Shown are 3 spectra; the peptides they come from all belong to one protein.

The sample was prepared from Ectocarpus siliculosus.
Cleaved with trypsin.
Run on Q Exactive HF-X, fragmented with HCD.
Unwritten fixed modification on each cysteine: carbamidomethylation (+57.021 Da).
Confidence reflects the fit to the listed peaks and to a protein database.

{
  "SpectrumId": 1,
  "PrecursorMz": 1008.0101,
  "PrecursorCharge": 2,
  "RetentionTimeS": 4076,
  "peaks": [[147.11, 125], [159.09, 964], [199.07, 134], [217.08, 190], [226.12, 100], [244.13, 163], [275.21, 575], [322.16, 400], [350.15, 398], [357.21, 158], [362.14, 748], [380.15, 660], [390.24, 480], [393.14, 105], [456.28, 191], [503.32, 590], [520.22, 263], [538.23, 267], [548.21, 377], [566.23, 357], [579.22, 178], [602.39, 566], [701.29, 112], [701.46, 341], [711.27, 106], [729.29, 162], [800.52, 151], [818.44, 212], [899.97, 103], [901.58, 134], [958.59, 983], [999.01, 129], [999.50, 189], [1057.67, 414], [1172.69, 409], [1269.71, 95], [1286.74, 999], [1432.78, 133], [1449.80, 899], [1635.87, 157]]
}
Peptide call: ESYWYNDVGTVVVIDKK
Chance of being right: 0.99
Ion assignments: y1 at 147.11; imm. W at 159.09; b2-H2O at 199.07; b2 at 217.08; int DK at 244.13; y2 at 275.21; int YW-CO at 322.16; int YW at 350.15; int IDK at 357.21; b3-H2O at 362.14; b3 at 380.15; y3 at 390.24; int YND at 393.14; int VIDK at 456.28; y4 at 503.32; a4 at 538.23; b4-H2O at 548.21; b4 at 566.23; int WYND at 579.22; y5 at 602.39; a5 at 701.29; y6 at 701.46; b5-H2O at 711.27; b5 at 729.29; y7 at 800.52; y14^2+ at 818.44; y15^2+ at 899.97; y8 at 901.58; y9 at 958.59; precursor-H2O^2+ at 999.01; precursor-NH3^2+ at 999.50; y10 at 1057.67; y11 at 1172.69; y12-NH3 at 1269.71; y12 at 1286.74; y13-NH3 at 1432.78; y13 at 1449.80; y14 at 1635.87

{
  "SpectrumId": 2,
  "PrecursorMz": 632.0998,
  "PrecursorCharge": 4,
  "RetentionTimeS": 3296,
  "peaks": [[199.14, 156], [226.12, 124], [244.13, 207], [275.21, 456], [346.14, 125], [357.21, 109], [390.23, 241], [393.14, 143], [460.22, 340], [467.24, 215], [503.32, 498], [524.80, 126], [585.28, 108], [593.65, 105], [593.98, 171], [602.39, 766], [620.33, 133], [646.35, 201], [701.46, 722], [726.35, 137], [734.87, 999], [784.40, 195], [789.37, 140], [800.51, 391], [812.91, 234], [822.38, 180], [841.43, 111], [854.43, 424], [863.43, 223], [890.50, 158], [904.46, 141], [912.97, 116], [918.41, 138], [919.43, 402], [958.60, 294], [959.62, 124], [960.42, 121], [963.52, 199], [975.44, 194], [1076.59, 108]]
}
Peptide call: ILRKESYWYNDVGTVVVIDKK
Chance of being right: 0.99
Ion assignments: int VV at 199.14; int DK at 244.13; y2 at 275.21; int IDK at 357.21; y3 at 390.23; int YND at 393.14; y4 at 503.32; y5 at 602.39; b9^2+ at 620.33; y6 at 701.46; b11-NH3^2+ at 726.35; b11^2+ at 734.87; b12^2+ at 784.40; b13^2+ at 812.91; b14-H2O^2+ at 854.43; b14^2+ at 863.43; b15^2+ at 912.97; y9 at 958.60; b8 at 1076.59

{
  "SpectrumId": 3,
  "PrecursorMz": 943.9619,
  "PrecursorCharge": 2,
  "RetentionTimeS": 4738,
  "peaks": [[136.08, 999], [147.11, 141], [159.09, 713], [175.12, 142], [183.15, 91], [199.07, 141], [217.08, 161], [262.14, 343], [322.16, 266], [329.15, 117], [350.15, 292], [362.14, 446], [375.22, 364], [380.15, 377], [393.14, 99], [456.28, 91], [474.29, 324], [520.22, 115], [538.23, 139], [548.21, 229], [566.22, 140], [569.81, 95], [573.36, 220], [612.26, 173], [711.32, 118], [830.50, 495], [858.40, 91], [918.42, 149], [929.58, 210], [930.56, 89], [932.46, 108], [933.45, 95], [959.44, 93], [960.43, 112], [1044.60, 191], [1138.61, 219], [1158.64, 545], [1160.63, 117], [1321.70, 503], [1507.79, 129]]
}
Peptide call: ESYWYNDVGTVVVIDK
Chance of being right: 0.99
Ion assignments: imm. Y at 136.08; y1 at 147.11; imm. W at 159.09; b2-H2O at 199.07; b2 at 217.08; y2 at 262.14; int YW-CO at 322.16; int NDV at 329.15; int YW at 350.15; b3-H2O at 362.14; y3 at 375.22; b3 at 380.15; int YND at 393.14; y4-H2O at 456.28; y4 at 474.29; a4 at 538.23; b4-H2O at 548.21; b4 at 566.22; y5 at 573.36; y8 at 830.50; y9 at 929.58; y10 at 1044.60; y11 at 1158.64; y12 at 1321.70; y13 at 1507.79

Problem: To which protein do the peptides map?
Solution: Photosystem I reaction center subunit IV (psaE, D1J723).

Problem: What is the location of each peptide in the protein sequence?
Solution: ILRKESYWYNDVGTVVVIDKK (10-30), ESYWYNDVGTVVVIDK (14-29), ESYWYNDVGTVVVIDKK (14-30).

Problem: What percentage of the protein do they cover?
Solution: They cover 34% of the protein, 21 of its 61 residues.